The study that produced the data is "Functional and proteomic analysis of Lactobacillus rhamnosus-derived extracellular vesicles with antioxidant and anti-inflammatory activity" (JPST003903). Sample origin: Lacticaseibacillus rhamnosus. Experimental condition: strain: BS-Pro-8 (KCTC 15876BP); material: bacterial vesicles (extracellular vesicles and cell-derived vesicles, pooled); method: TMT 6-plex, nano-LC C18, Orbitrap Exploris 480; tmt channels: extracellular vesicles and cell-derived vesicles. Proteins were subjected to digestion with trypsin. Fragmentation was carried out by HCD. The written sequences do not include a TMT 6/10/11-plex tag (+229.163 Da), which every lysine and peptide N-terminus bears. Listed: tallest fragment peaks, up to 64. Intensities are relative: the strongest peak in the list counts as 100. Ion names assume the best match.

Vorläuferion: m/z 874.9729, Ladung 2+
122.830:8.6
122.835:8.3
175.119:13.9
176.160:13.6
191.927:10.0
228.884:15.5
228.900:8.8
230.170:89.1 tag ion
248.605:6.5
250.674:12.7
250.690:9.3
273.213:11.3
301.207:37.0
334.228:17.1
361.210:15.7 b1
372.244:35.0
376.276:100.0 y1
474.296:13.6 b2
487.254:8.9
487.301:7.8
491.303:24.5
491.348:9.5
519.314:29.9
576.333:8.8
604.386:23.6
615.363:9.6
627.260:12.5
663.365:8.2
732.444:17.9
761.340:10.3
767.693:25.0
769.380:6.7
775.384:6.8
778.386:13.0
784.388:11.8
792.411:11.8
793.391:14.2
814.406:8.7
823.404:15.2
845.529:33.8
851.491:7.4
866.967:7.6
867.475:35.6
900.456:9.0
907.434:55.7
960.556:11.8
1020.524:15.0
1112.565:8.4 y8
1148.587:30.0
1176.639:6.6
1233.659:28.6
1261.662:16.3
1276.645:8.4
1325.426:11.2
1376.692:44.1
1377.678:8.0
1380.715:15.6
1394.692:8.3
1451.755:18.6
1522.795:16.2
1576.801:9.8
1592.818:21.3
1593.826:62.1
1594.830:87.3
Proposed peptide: MIYFDNSATTK
Probability correct: 90%
Calculated mass: 1747.9221 Da
Bond coverage: 4 of 10
Observed mass: 1747.931 Da
Stretches of unproven order: F4-T10